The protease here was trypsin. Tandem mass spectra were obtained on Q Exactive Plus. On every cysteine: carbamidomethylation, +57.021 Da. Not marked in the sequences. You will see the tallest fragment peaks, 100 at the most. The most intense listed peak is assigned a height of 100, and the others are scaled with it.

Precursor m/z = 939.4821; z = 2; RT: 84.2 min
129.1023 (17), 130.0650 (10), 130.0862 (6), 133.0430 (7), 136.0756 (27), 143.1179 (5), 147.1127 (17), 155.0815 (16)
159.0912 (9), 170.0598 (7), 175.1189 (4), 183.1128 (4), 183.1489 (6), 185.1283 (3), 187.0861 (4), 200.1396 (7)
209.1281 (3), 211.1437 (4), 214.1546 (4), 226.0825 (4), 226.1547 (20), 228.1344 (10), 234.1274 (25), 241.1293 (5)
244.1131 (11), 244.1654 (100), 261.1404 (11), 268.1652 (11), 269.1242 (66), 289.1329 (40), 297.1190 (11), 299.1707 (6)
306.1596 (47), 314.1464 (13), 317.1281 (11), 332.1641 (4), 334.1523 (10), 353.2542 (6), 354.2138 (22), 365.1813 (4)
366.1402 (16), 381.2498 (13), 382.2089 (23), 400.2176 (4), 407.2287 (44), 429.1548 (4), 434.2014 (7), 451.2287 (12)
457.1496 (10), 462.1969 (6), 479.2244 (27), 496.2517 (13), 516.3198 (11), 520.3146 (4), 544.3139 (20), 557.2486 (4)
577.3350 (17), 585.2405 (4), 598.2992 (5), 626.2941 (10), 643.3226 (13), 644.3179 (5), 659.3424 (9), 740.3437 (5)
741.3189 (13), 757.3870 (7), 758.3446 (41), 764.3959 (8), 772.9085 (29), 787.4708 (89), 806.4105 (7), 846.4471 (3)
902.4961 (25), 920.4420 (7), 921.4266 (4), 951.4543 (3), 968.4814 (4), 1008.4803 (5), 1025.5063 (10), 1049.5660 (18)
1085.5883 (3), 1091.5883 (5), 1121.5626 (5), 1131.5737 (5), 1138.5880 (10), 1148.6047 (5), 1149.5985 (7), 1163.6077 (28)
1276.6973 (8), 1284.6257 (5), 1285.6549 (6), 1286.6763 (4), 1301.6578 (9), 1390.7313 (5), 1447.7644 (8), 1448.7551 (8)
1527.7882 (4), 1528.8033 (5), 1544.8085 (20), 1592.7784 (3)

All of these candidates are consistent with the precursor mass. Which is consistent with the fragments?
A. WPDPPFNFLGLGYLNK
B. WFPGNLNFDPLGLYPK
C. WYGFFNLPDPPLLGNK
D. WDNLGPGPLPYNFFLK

Answer: B

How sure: 99%
Peak identities: y2+ at 244.17 | y7+ at 787.47 | int PGN at 269.12 | a2+ at 306.16 | y3+ at 407.23 | y14++ at 772.91 | y10+ at 1163.61 | Imm-Y at 136.08 | y8+ at 902.50 | int PGNL at 382.21 | y2-H2O+ at 226.15 | y14+ at 1544.81 | int PLGLY at 544.31 | y9+ at 1049.57 | y1+ at 147.11 | y1-H2O+ at 129.10 | y5+ at 577.34 | int PG at 155.08 | int PGNLN at 496.25 | int PGNLNF at 643.32 | int PLGL at 381.25 | int PLG at 268.17 | b2+ at 334.15 | int NL at 228.13 | Imm-W at 159.09 | y11+ at 1276.70 | y13+ at 1447.76 | y14-NH3++ at 764.40 | int NL-CO at 200.14 | int PL-CO at 183.15 | y1-NH3+ at 130.09 | y14-NH3+ iso1 at 1528.80 | y12+ at 1390.73 | y14-NH3+ at 1527.79 | int PL at 211.14 | b5-NH3+ at 585.24 | y4+ at 520.31 | y15++ at 846.45